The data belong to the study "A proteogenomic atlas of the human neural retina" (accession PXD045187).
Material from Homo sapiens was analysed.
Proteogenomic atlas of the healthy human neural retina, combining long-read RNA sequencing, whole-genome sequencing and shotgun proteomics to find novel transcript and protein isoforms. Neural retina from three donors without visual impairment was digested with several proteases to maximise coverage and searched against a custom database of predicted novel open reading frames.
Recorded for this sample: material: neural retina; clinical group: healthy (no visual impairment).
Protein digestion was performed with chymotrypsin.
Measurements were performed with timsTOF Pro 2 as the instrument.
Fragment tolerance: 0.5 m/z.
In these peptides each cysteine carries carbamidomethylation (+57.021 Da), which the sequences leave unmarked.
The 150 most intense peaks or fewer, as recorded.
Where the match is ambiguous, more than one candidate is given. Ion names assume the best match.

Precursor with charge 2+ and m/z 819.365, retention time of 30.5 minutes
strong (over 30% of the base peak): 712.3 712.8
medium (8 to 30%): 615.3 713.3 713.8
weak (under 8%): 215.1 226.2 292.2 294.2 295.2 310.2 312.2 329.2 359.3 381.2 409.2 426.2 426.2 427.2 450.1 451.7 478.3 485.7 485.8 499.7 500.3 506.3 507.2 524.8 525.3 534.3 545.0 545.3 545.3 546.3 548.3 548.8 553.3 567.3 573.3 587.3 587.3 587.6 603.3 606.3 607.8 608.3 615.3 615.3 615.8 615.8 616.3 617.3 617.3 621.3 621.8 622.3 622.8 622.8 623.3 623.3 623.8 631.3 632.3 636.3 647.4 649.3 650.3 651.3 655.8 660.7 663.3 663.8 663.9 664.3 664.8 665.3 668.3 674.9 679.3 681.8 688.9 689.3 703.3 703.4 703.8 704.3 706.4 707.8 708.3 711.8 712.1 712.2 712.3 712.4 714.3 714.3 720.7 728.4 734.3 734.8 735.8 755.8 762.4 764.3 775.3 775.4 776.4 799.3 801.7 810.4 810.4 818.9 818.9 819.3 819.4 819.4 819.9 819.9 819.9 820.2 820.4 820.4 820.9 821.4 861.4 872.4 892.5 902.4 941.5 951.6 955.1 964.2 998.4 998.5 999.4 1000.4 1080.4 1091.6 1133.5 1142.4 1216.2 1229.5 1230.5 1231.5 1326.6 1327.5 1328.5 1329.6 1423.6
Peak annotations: 426.2 [y3 +PFY], 775.4 [y6 +PDH], 1229.5 [y10], 615.3 [y10 2+], 1326.6 [y11 +P], 663.8 [y11 2+], 712.3 [y12 2+ +P], 312.2 [b3 +DVP], 409.2 [b4 +P], 734.3 [b7 +PPM], 1230.5 [y10 isotope], 1327.5 [y11 isotope]
Likeliest peptide: DVPPPPMEPDHPFY (confidence 90%)
Formula: C77H104N16O22S | Calculated monoisotopic mass: 1636.7232 Da | Share of listed intensity explained: 37% | Measured neutral mass: 1636.715 Da